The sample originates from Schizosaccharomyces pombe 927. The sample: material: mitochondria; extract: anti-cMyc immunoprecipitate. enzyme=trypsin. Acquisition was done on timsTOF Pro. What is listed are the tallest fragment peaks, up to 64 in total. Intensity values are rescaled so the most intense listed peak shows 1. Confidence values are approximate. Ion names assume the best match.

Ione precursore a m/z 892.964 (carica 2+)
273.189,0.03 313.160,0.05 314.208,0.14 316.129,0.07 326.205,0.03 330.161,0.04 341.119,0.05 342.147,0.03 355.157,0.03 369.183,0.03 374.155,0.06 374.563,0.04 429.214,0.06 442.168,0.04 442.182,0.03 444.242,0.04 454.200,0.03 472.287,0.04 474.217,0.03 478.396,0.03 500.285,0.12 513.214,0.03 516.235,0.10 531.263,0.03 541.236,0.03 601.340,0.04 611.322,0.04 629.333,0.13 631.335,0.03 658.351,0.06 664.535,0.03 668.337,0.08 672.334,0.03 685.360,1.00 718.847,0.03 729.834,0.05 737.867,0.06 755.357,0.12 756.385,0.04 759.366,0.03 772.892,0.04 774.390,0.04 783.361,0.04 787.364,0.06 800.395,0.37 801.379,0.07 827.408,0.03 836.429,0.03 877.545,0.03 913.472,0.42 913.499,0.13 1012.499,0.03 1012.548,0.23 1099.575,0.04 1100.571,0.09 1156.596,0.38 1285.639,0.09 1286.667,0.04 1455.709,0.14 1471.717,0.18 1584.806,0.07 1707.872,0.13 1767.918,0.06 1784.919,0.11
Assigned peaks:
mz,ion
314.208,b3
316.129,int(WE)
429.214,int(IWE)
500.285,b4
611.322,b5-H2O
629.333,b5
668.337,b6-H2O
685.360,y6
755.357,b7-H2O
783.361,y7-NH3
800.395,y7
913.472,y8
1012.548,y9
1099.575,y10
1100.571,b10
1156.596,y11
1285.639,y12
1471.717,y13
1584.806,y14
1784.919,p
Hits:
1) SLIWEGSVLDPNEGIR (0.99)
Modifications: none
Matched intensity: 65%
Backbone bonds with an ion: 9 of 15
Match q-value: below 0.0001
Taxon: Schizosaccharomyces pombe
Precursor neutral mass: 1783.913 Da